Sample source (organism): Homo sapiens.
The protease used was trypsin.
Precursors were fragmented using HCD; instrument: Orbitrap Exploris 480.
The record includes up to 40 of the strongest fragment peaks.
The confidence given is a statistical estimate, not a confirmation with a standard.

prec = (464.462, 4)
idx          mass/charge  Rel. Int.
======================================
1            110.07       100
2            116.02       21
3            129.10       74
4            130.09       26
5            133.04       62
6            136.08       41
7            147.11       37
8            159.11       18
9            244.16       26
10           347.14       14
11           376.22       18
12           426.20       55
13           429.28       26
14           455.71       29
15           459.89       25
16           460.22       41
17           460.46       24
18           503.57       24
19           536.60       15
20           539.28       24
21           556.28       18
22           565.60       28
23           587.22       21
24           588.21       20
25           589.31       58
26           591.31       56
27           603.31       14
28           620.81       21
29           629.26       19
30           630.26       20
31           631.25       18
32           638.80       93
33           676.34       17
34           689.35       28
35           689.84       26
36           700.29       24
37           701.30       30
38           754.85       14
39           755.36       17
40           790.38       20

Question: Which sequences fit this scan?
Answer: C[+57.0215]SVMHEALHNHYTQK [99%]

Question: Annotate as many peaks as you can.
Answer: 147.11 -> y1, 376.22 -> y3, 539.28 -> y4, 676.34 -> y5, 790.38 -> y6, 556.28 -> y9++, 620.81 -> y10++, 459.89 -> y11+++, 754.85 -> y12++, 503.57 -> y12+++, 536.60 -> y13+++, 565.60 -> y14+++, 347.14 -> b3, 129.10 -> y1-H2O, 130.09 -> y1-NH3, 133.04 -> a1, 110.07 -> Imm-H, 136.08 -> Imm-Y, 755.36 -> y12++ isotope

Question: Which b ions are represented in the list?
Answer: b3.

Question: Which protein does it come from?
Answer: Immunoglobulin gamma-1 heavy chain (P0DOX5), residues 427 to 441; the same sequence is also encoded elsewhere (other genes: 3).

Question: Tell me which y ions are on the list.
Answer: y1, y3, y4, y5, y6, y9, y10, y11, y12, y13 and y14.

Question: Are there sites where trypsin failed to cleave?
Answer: Count: 0.